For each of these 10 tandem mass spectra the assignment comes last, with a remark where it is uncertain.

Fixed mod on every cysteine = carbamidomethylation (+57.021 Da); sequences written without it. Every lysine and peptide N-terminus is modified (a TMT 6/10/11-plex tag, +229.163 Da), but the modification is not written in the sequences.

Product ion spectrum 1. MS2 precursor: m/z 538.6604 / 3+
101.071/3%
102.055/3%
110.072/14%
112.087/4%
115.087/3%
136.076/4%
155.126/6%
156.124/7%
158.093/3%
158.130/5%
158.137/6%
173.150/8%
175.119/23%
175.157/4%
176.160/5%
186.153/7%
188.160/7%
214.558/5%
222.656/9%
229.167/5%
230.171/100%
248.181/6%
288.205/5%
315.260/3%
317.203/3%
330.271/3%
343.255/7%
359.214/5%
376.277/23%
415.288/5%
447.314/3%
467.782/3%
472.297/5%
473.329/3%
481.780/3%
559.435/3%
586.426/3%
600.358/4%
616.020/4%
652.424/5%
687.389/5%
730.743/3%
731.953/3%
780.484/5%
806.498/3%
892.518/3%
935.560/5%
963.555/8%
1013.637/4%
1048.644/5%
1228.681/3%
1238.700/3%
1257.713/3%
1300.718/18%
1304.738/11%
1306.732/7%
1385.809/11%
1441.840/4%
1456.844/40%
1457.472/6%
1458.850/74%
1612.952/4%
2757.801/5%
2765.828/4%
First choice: SCKGALYK [tentative]
Matched peaks:
mz,ion
230.17,intact tag
376.28,y1
780.48,y5
652.42,y3
136.08,Y immonium
1238.70,b7
481.78,b5++
317.20,b1
806.50,a3

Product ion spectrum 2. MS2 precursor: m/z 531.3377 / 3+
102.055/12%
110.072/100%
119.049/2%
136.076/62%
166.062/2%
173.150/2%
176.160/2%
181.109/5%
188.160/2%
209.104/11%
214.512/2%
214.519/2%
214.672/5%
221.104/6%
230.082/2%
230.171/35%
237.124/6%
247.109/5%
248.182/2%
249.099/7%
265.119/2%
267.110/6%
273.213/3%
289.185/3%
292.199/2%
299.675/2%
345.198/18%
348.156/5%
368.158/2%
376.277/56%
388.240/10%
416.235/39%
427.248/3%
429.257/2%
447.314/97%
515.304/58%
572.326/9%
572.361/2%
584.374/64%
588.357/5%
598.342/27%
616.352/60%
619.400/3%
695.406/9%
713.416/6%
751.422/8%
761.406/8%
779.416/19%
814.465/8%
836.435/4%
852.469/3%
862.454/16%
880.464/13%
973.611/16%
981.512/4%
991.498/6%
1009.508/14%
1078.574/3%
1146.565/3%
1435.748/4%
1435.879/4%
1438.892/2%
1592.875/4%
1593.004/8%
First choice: DLASKAATK [tentative]
Matched peaks:
mz,ion
616.35,b4
376.28,y1
230.17,intact tag
598.34,b4-H2O
345.20,b1
973.61,b5
588.36,a4
619.40,y4

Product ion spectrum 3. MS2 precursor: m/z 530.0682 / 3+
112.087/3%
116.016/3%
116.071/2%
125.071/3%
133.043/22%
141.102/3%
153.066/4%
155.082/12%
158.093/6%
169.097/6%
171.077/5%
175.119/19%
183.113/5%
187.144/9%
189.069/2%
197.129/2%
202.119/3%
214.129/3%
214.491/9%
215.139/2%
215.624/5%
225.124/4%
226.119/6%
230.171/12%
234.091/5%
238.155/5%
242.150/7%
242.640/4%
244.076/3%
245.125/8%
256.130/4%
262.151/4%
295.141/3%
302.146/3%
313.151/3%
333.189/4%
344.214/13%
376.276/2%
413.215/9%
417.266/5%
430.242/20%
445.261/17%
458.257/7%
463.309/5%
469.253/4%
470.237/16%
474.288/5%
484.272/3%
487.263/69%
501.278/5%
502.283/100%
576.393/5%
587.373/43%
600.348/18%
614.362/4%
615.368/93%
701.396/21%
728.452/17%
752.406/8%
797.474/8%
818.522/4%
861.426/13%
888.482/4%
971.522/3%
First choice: no peptide assigned

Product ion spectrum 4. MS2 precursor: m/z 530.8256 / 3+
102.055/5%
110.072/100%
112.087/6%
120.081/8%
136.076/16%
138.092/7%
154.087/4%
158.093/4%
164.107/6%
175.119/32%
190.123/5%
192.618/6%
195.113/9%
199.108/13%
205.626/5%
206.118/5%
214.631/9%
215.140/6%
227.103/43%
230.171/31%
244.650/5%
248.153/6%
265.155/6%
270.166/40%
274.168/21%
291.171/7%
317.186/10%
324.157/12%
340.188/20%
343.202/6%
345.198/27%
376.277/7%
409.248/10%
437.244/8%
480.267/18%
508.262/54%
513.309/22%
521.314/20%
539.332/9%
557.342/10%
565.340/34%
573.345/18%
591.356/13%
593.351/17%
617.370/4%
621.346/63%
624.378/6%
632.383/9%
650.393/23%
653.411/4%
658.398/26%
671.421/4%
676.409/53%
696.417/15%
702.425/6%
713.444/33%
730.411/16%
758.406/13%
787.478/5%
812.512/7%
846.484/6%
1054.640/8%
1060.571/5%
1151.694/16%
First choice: unidentified

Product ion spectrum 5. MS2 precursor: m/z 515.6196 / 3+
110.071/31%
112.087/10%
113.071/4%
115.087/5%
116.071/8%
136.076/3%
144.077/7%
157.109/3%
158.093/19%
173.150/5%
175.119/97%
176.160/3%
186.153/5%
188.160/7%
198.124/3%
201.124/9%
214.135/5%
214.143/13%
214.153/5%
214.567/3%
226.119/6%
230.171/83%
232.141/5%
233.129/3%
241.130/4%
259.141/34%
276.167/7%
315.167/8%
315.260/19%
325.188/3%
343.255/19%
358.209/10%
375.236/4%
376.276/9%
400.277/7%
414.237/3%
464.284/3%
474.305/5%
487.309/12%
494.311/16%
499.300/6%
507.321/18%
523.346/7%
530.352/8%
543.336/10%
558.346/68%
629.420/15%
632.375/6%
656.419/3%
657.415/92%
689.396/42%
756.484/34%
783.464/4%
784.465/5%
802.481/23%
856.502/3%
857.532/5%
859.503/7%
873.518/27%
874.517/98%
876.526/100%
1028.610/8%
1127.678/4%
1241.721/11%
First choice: unassigned

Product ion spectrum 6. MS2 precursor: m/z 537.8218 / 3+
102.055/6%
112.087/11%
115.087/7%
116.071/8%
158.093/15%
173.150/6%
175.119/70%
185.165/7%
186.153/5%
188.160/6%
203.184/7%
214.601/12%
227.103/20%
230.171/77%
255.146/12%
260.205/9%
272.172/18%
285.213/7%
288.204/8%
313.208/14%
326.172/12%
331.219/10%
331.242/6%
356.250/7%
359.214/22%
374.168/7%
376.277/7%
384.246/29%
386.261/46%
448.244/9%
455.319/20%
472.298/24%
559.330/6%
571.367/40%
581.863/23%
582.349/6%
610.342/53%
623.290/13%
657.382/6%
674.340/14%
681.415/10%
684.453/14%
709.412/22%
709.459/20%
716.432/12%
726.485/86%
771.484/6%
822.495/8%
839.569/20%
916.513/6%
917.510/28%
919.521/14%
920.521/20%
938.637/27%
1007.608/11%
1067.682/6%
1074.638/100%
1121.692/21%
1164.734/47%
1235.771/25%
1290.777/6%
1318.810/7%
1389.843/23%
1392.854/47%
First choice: unidentified

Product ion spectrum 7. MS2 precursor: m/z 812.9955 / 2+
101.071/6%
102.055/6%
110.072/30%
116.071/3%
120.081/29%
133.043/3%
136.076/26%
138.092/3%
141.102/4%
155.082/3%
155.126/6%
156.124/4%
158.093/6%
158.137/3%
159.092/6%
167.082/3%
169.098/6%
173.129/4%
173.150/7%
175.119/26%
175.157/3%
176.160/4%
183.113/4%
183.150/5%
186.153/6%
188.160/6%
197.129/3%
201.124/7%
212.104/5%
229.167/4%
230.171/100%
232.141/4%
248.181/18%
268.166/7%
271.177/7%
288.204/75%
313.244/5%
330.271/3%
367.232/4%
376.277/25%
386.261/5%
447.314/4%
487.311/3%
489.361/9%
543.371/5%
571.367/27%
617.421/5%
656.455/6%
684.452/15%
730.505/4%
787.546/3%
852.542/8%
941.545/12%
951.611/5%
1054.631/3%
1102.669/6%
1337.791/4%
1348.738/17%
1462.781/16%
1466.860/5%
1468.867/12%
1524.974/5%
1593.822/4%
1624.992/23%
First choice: no reliable match

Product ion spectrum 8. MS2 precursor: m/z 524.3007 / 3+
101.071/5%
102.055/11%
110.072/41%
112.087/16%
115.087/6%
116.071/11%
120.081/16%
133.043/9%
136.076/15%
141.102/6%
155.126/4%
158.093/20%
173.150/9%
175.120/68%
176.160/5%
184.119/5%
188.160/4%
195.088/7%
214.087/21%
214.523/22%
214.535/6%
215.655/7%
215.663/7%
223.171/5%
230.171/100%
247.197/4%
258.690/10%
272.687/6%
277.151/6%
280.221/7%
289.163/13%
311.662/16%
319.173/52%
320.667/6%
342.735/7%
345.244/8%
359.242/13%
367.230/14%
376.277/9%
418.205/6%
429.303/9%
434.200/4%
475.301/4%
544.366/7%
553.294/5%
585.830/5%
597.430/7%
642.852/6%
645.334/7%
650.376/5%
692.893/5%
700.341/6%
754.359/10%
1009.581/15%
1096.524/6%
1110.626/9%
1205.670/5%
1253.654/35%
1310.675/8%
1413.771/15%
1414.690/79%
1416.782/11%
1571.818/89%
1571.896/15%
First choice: no reliable match

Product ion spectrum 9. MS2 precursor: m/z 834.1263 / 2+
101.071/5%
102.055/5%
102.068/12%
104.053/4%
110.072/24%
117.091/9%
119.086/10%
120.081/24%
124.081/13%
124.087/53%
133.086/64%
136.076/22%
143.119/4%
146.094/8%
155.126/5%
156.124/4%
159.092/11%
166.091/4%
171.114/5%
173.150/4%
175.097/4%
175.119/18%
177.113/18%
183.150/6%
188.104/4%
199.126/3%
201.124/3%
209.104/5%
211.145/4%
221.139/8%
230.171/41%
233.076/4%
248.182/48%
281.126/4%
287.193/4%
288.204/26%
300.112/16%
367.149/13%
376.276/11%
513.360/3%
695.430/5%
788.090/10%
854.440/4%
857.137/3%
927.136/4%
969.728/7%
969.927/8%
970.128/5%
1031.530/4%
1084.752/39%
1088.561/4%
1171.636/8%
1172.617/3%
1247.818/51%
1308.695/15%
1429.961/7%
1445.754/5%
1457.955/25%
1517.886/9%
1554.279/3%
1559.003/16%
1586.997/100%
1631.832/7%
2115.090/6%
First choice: unidentified

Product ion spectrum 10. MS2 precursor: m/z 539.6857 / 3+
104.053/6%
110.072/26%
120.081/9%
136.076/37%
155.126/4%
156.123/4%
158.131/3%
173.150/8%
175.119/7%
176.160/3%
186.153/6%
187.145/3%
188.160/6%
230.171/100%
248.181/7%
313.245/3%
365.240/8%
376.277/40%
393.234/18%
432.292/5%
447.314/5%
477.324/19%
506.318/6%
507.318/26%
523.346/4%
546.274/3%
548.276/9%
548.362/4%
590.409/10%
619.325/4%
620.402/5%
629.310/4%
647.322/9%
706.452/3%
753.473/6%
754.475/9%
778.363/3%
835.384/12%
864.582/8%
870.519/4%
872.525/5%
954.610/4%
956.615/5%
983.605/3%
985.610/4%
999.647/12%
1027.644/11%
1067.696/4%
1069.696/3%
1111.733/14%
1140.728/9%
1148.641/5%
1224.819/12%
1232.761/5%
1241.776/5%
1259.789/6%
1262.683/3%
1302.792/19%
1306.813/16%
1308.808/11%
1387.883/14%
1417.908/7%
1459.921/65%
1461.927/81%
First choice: YLKYLTK picked at isotope +1 [good]
Calculated mass: 1615.0318 Da; Order not fixed by the main ion series: none
Matched peaks:
mz,ion
230.17,intact tag
376.28,y1
136.08,Y immonium
507.32,b2 M+1
477.32,y2
393.23,b1
590.41,y3
754.48,y4 M+1
365.24,a1
506.32,b2
753.47,y4
432.29,b3++

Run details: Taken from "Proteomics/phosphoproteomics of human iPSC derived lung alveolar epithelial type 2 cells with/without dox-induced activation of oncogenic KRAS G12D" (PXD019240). Sampled organism(s): Homo sapiens. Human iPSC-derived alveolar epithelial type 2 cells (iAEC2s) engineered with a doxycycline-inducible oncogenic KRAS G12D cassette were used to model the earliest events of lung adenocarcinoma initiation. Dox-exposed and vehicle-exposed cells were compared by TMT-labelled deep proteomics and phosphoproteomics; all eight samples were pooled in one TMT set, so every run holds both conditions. Peptides were produced with trypsin as the protease. Spectra were acquired on Q Exactive HF-X. Multiply charged fragments may be listed at their singly charged m/z, since the data were charge-deconvoluted.